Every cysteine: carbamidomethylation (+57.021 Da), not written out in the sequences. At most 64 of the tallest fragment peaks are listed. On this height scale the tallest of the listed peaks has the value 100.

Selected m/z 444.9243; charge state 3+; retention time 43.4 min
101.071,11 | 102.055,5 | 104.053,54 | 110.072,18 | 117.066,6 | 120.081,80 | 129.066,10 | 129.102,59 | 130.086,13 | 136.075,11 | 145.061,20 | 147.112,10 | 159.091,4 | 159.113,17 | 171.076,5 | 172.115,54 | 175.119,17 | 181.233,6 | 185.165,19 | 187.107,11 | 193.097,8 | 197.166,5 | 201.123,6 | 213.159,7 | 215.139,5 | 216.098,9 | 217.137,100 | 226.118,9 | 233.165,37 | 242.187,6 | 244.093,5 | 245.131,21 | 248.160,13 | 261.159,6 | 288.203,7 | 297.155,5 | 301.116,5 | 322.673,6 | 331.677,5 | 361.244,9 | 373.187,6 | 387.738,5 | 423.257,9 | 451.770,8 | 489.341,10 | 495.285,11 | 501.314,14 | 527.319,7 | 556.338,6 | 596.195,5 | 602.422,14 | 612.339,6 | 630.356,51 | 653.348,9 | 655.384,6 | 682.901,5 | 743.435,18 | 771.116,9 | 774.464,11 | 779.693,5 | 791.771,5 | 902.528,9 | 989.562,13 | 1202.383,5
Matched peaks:
y1 147.112
y2 248.160
y3 361.244
y4 489.341
y5 602.422
y7 774.464
y7^2+ 387.738
y8^2+ 423.257
y9 902.528
y9^2+ 451.770
y10 989.562
y10^2+ 495.285
b2 245.131
y1-H2O 129.102
y1-NH3 130.086
a2 217.137
internal SGA 216.098
internal AGD 244.093
internal GAGD 301.116
immonium M 104.053
Top candidate: MLVSGAGDIKLTK
How sure: confident
Next best: none close
Modified residues: none
Formula: C58H105N15O18S
Precursor error: +2.1 ppm
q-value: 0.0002

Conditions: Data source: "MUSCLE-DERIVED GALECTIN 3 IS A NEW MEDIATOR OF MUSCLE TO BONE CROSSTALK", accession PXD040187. The sample derives from Mus musculus. Proteins were subjected to digestion with trypsin. Run on Q Exactive.